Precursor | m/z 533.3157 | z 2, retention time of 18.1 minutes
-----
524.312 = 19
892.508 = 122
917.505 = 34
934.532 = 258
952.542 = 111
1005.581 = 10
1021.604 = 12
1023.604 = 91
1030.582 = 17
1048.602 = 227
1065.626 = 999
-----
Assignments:
b8: 934.532
b8-NH3: 917.505
prec-H2O++: 524.312
prec: 1065.626
Peptide matches:
1) APRERPARL [tentative, 60%]

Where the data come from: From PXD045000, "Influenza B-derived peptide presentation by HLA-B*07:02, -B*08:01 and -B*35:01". Biological source: Homo sapiens. Experimental condition: strain: C1R.B*07:02; material: B-lymphoblastoid cells; genotype: transfected with HLA-B*07:02; treatment: uninfected; extract: HLA class I peptides immunopurified with W6/32 antibody; fraction: pool 8. Digestion: none; peptides measured without protease treatment. The measurements were made on Q Exactive.